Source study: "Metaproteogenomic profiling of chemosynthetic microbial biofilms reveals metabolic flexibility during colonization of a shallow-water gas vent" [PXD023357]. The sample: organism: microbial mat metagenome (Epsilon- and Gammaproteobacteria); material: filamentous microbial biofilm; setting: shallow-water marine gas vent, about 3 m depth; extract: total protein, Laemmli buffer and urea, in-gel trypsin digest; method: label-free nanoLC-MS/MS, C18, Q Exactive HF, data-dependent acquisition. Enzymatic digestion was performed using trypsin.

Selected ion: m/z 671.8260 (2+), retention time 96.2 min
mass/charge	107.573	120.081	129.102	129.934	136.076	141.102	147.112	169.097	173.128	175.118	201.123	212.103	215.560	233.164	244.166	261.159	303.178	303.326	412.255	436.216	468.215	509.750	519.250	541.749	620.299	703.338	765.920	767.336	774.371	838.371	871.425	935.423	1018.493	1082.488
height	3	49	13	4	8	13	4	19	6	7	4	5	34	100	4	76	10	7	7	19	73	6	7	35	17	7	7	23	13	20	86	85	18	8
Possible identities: {"LFFPAM[Oxidation]TSEQR": "99%"}
Molecular formula: C60H91N15O18S; Calculated mass: 1341.6387 Da; Intensity explained: 87%; Cleavages seen: 8 of 10; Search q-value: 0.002; Measured neutral mass: 1341.637 Da; Order not fixed by the main ion series: L1-F2, S8-E9
Fragment matches: 120.081 Imm-F; 141.102 int PA-CO; 169.097 int PA; 175.118 y1; 233.164 a2; 261.159 b2; 303.178 y2; 436.216 y8-CH4SO++; 468.215 y8++; 509.750 y9-CH4SO++; 519.250 y4; 541.749 y9++; 620.299 y5; 703.338 y6-CH4SO; 767.336 y6; 774.371 y7-CH4SO; 838.371 y7; 871.425 y8-CH4SO; 935.423 y8; 1018.493 y9-CH4SO; 1082.488 y9